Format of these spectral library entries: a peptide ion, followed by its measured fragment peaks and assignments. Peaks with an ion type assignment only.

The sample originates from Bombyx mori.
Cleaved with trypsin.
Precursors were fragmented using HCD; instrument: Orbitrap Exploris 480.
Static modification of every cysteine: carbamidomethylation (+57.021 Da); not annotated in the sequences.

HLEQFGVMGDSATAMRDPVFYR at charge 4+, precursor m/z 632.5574
175.120(376) = y1
223.156(120) = a2
251.152(310) = b2
321.160(95) = y2-17
356.676(128) = b6^2
380.198(103) = b3
508.254(568) = b4
628.322(167) = y10^2
655.328(129) = b5
664.348(133) = y5-17
681.377(1000) = y5
707.356(457) = y12^2
712.347(815) = b6
764.871(201) = y13^2
783.422(213) = a7
793.378(916) = y14^2
811.417(579) = b7
858.902(464) = y15^2
Match confidence: 0.99

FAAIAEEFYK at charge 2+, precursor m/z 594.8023
129.103(1000) = y1-18
130.086(337) = y1-17
136.077(312) = imm. Y
147.114(452) = y1
191.119(660) = a2
219.114(926) = b2
290.153(415) = b3
310.179(206) = y2
330.133(172) = int(AEE)
457.247(166) = y3
477.202(164) = int(AEEF)
586.293(156) = y4
786.374(334) = y6
899.466(163) = y7
970.499(164) = y8
Match confidence: 0.99

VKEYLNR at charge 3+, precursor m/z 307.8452
102.056(235) = imm. E
112.088(156) = imm. R-17
136.077(713) = imm. Y
158.094(143) = y1-17
175.120(747) = y1
228.173(85) = b2
272.138(414) = y2-17
289.164(1000) = y2
357.218(102) = b3
402.248(323) = y3
403.216(77) = y6-17^2
411.729(98) = y6^2
520.281(61) = b4
565.313(340) = y4
676.351(92) = y5-18
694.357(443) = y5
Match confidence: 0.99